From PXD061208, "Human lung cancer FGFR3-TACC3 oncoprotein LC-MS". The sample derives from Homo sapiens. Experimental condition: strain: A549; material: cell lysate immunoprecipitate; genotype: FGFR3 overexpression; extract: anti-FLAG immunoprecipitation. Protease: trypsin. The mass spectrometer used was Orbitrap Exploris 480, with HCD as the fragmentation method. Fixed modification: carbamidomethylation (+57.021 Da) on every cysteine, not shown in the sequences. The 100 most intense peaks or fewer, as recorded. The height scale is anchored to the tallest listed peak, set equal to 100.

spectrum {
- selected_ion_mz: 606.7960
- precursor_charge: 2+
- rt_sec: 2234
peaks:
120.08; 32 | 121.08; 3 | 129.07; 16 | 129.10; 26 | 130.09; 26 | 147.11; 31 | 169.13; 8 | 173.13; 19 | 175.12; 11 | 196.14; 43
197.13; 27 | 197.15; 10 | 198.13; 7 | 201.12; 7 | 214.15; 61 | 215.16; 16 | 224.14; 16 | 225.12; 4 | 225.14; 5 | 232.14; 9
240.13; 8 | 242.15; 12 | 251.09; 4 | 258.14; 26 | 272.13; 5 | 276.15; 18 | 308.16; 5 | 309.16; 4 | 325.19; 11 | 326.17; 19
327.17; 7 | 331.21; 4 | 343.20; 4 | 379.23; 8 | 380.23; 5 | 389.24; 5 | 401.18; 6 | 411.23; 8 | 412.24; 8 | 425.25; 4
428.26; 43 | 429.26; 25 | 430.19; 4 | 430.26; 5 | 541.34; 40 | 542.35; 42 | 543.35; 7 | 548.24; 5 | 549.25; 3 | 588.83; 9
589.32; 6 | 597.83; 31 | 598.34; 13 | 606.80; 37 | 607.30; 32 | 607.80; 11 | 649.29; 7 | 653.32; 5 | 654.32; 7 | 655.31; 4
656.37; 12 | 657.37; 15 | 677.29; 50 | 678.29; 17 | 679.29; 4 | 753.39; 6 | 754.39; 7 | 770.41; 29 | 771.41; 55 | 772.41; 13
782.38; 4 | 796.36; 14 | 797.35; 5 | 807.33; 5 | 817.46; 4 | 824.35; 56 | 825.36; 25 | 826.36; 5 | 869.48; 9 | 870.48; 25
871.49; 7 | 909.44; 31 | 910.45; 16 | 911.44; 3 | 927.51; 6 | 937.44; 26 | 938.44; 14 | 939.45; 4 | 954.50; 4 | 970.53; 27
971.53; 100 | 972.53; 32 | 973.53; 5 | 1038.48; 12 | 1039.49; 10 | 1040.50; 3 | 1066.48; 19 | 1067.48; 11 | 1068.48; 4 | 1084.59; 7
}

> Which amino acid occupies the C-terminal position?
That is lysine (K).

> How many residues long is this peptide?
9 amino acid residues.

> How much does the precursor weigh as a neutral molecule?
1211.577 Da [(m/z − 1.00728) × 2].

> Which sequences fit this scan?
RDEFEFLEK
Match confidence: 99%
Could also be: nothing close

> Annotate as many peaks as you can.
824.35 b6, 677.29 b5, 606.80 p^2, 120.08 imm(F), 607.30 p^2 isotope, 147.11 y1, 909.44 a7, 129.10 y1-H2O, 130.09 y1-NH3, 937.44 b7, 258.14 y2-H2O, 825.36 b6 isotope, 1066.48 b8, 276.15 y2, 678.29 b5 isotope, 910.45 a7 isotope, 796.36 a6, 938.44 b7 isotope, 1038.48 y8-H2O, 1067.48 b8 isotope, 607.80 p^2 2nd isotope, 1039.49 y8-H2O isotope, 649.29 a5, 401.18 b3, 548.24 b4, 797.35 a6 isotope, 826.36 b6 2nd isotope, 807.33 b6-NH3, 272.13 b2, 389.24 y3, 679.29 b5 2nd isotope, 939.45 b7 2nd isotope, 1068.48 b8 2nd isotope, 121.08 imm(F) isotope, 549.25 b4 isotope, 1040.50 y8-H2O 2nd isotope

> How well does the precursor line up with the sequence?
Theory gives m/z 606.7984; the error is then -4.0 ppm.